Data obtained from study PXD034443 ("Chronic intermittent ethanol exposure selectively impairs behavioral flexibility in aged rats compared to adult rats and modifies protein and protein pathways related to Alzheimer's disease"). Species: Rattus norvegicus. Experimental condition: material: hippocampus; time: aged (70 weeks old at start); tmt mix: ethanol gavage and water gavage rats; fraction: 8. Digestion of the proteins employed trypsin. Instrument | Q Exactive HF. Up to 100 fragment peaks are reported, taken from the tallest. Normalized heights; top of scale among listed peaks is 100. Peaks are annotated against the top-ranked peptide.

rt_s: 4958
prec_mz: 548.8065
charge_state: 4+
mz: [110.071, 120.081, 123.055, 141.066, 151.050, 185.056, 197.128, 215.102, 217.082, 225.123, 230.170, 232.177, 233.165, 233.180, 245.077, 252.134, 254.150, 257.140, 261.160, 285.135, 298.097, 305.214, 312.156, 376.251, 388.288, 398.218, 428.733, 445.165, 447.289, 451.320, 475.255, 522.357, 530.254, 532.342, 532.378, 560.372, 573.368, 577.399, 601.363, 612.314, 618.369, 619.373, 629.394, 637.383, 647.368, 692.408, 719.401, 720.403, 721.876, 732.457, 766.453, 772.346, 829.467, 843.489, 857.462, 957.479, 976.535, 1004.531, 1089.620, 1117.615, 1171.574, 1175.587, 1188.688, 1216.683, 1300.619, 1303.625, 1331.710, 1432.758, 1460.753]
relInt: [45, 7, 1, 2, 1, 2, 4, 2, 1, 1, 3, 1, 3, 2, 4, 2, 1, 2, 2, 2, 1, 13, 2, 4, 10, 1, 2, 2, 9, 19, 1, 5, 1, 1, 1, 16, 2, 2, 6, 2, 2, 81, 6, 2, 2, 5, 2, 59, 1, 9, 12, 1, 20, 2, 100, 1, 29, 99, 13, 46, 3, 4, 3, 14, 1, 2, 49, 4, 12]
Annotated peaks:
ion	m/z
y1 +K[+304.2071]	451.320
y2 +A	522.357
y3 +N[-17.0265]	619.373
y4 +L	732.457
y6 +DE	976.535
y8 +IV	1188.688
b1 +[+304.2071]-A	376.251
b2 +A	447.289
b3 +L	560.372
b4 +C[+57.0215]	720.403
b5 +H	857.462
b6 +F	1004.531
b7 +I	1117.615
b8 +V	1216.683
b9 +D	1331.710
b10 +E	1460.753
y3-H2O	601.363
y5-H2O	843.489
b10-H2O^2+	721.876
a3	532.378
a4	692.408
a5	829.467
a7	1089.620
a10	1432.758
internal VD	215.102
internal DE-CO	217.082
internal FI-CO	233.165
internal DE	245.077
internal HF-CO	257.140
internal FI	261.160
internal HF	285.135
internal C[+57.0215]H	298.097
internal HFI	398.218
internal C[+57.0215]HF	445.165
internal FIVD	475.255
H immonium	110.071
F immonium	120.081
tag ion	305.214
Putative IDs:
1. [+304.2071]-AALC[+57.0215]HFIVDELN[-17.0265]AK[+304.2071] (confidence 75%)
2. anything else (confidence 25%)
Measured neutral mass: 2191.197 Da